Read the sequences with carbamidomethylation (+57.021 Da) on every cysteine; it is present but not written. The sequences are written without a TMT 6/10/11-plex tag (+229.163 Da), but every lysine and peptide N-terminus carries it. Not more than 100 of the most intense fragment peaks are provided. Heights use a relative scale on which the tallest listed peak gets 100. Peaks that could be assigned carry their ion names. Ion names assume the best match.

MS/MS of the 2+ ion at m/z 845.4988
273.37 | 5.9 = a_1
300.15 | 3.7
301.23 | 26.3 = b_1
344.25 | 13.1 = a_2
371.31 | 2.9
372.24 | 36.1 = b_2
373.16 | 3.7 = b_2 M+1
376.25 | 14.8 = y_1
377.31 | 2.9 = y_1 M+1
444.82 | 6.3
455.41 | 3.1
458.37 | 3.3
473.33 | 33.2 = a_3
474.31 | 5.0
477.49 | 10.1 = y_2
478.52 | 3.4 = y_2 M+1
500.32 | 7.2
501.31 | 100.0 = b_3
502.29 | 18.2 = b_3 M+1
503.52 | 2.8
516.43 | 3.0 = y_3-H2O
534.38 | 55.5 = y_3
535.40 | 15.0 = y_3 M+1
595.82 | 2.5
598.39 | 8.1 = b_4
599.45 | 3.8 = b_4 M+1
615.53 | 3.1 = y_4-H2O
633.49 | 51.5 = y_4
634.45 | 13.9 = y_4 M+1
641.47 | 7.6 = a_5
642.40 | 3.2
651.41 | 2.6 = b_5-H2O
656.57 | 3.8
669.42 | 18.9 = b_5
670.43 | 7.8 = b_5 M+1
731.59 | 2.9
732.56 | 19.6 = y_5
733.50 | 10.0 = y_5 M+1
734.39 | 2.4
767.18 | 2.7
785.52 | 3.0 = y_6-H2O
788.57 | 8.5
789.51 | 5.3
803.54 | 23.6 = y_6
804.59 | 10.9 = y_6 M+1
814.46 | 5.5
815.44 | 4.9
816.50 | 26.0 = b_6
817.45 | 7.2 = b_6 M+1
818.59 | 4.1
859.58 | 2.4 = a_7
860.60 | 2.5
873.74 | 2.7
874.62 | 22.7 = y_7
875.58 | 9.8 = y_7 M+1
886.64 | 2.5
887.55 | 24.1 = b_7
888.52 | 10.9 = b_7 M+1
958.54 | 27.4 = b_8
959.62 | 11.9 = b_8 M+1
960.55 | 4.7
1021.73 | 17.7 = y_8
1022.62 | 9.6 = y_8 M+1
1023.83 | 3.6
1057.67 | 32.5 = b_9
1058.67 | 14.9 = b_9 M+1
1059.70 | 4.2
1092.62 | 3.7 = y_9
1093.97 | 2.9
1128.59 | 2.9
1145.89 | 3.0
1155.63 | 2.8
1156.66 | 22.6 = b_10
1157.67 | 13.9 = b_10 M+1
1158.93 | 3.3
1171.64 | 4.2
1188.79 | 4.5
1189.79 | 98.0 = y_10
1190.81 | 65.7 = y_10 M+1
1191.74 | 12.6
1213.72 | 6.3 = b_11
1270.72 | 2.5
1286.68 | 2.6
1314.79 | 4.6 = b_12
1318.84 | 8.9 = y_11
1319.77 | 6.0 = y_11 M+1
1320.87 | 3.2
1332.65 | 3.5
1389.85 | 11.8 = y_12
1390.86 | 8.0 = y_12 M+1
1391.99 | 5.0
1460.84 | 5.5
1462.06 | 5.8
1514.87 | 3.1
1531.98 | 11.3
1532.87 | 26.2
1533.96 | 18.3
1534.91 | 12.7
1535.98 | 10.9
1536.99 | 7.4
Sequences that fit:
1. AAEPAFAAVVGTK - 99%
Formula: C72[13C]8H130N16[15N]2O21
Monoisotopic mass: 1688.9867 Da
Precursor mass error: -2.2 ppm
Bonds covered: 12 of 12
Precursor neutral mass: 1688.983 Da
Order not fixed by the main ion series: none

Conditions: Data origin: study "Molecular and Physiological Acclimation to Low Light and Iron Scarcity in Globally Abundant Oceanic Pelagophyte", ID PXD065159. Organism of origin: Pelagomonas calceolata. Experimental condition: strain: CCMP1756; material: cells; medium: Aquil synthetic seawater; mixed conditions: iron replete, deplete and resupply at high and low light, day and night, plus pooled reference; fraction: 3. Proteolysis: trypsin. Acquisition details: instrument LTQ Orbitrap Velos, fragmentation CID. Expect fragment mass errors of up to 0.5 m/z.